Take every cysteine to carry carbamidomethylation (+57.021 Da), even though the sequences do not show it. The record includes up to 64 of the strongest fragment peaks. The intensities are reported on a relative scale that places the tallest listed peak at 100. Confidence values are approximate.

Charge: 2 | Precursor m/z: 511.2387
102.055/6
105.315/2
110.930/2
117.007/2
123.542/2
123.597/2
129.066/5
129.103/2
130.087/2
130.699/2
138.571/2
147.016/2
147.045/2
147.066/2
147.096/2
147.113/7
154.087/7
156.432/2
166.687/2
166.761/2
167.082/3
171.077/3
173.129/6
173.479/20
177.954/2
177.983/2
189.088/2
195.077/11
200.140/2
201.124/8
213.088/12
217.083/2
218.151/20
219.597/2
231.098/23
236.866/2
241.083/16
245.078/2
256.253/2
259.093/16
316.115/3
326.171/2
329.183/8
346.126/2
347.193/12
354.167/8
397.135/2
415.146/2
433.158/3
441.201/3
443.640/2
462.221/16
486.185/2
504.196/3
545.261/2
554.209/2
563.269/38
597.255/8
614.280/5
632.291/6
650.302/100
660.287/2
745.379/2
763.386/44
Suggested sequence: EELSTDEAK, confident, 99%
Intensity explained: 73%
Bonds covered: 7 of 8
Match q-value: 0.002
Source protein: Sulfite reductase, assimilatory-type (DVU_1597, Q05805)
Protein positions: 172-180
Measured neutral mass: 1020.463 Da
Peptide ends: one end was not made by the enzyme
Order not shown by the fragments: none
Marked peaks: 102.06: a1, 129.10: y1-H2O, 130.09: y1-NH3, 147.11: y1, 171.08: internal ST-H2O, 189.09: internal ST, 200.14: y2-H2O, 201.12: y2-NH3, 217.08: internal TD, 218.15: y2, 231.10: a2, 241.08: b2-H2O, 245.08: internal DE, 259.09: b2, 316.12: internal DEA, 329.18: y3-H2O, 346.13: internal TDE, 347.19: y3, 354.17: b3-H2O, 433.16: internal STDE, 441.20: b4-H2O, 462.22: y4, 545.26: y5-H2O, 563.27: y5, 632.29: y6-H2O, 650.30: y6, 745.38: y7-H2O, 763.39: y7

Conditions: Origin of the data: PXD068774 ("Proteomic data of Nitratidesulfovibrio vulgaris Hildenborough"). The sample was sourced from Nitratidesulfovibrio vulgaris str. Hildenborough. The sample: strain: Hildenborough DSM 644; material: whole cell pellet; treatment: no sulfamethoxazole; dose: 0 µM; medium: hydrogen, acetate, sulfate; time: day 31, late stationary phase; extract: tryptic digest of crude extract. Digestion protease: trypsin. MS instrument: Orbitrap Fusion | fragmentation: HCD.